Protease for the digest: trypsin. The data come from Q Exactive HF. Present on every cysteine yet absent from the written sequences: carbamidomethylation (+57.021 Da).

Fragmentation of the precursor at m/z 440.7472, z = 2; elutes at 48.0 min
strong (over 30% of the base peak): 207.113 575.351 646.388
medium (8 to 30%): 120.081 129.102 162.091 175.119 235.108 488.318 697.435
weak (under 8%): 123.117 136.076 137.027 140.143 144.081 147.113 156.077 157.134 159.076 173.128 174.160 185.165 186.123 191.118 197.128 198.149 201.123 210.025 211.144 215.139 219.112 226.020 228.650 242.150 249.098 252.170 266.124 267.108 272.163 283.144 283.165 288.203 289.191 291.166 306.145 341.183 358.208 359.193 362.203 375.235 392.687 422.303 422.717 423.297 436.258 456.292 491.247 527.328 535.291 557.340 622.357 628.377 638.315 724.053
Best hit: SFASLSLR, firm, 99%
Mods: none
Elemental formula: C39H65N11O12
Monoisotopic mass: 879.4814 Da
Error: -1.8 ppm
Share of listed intensity explained: 69%
Cleavages seen: 6 of 7
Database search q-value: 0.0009
Observed mass: 879.480 Da
Stretches of unproven order: S1-F2
Ion assignments: 120.081 -> immonium F | 159.076 -> int AS | 173.128 -> int SL-CO | 175.119 -> y1 | 191.118 -> int FA-CO | 201.123 -> int SL | 207.113 -> a2 | 219.112 -> int FA | 235.108 -> b2 | 288.203 -> y2 | 306.145 -> b3 | 358.208 -> y3-NH3 | 359.193 -> int ASLS | 375.235 -> y3 | 488.318 -> y4 | 557.340 -> y5-H2O | 575.351 -> y5 | 628.377 -> y6-H2O | 646.388 -> y6